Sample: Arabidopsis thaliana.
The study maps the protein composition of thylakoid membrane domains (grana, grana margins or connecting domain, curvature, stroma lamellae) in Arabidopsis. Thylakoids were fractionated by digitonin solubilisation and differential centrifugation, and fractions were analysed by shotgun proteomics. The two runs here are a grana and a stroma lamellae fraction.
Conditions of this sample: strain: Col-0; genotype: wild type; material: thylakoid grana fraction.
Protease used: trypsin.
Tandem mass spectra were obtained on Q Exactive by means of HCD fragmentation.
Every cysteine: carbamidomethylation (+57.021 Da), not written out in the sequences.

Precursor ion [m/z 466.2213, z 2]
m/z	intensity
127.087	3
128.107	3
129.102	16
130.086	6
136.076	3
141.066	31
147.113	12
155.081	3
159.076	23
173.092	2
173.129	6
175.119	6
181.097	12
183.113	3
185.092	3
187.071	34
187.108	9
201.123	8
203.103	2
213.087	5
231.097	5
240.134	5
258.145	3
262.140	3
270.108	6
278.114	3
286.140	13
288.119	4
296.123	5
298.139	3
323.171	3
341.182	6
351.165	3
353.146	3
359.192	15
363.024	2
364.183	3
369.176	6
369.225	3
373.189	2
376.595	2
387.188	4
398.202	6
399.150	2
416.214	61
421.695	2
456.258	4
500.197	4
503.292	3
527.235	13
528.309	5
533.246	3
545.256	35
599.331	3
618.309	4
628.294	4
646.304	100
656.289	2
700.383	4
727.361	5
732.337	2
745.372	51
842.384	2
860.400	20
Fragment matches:
127.087,int. GP-28
129.102,y1-18
130.086,y1-17
147.113,y1
155.081,int. GP
159.076,a2
173.129,int. VT-28
183.113,int. VT-18
185.092,int. PD-28
187.071,b2
201.123,int. VT
203.103,int. TE-28
213.087,int. PD
231.097,int. TE
258.145,a3
262.140,y2
270.108,int. GPD
286.140,b3
288.119,int. TEG
341.182,y3-18
359.192,y3
364.183,y7-18(2+)
369.176,b4-18
373.189,y7(2+)
387.188,b4
398.202,y4-18
399.150,int. EGPD
416.214,y4
421.695,y8-18(2+)
545.256,y5
628.294,y6-18
646.304,y6
727.361,y7-18
745.372,y7
842.384,y8-18
860.400,y8
Proposed sequence: ADVTEGPDK (confident, 99%)
Mods: none; Backbone bonds with an ion: 8 of 8; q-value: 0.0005; Observed mass: 930.428 Da